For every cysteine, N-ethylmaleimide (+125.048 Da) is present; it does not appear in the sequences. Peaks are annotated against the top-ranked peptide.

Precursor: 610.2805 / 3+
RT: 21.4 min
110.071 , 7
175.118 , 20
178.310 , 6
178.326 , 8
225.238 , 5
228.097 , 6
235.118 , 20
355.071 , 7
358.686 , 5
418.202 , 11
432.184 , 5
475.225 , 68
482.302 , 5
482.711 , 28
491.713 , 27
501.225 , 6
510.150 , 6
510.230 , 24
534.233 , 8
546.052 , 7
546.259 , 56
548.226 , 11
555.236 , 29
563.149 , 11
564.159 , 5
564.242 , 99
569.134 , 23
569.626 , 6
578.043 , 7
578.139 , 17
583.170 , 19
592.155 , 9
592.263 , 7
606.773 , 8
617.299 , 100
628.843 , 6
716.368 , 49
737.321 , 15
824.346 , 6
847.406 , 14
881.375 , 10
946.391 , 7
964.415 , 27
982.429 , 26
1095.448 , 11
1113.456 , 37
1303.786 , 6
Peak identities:
ion	m/z
y1	175.118
y4	418.202
y5	475.225
y6	546.259
y7	617.299
y8	716.368
y8^2	358.686
y9	847.406
b2	235.118
b7	737.321
b8	824.346
b9	881.375
b10	982.429
b10^2	491.713
b11	1113.456
b12^2	606.773
b5-H2O	534.233
b9-H2O^2	432.184
b10-H2O	964.415
b10-H2O^2	482.711
b11-H2O	1095.448
b11-H2O^2	548.226
immonium H	110.071
Proposed sequence: HPTSEGQSGTMVAAGGADR
Estimated confidence: 0.99
Elemental formula: C72H117N25O29S | Precursor mass error: +1.5 ppm | Matched intensity: 63% | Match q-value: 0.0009

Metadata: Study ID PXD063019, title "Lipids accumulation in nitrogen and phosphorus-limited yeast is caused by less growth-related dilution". Species listed for the study: Yarrowia lipolytica and Rhodotorula toruloides. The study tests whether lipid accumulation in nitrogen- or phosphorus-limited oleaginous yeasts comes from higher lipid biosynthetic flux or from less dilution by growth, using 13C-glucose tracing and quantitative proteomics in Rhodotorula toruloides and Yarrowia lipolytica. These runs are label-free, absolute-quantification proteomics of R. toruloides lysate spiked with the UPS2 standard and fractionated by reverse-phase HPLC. Protein digestion was performed with trypsin. Ions fragmented via HCD.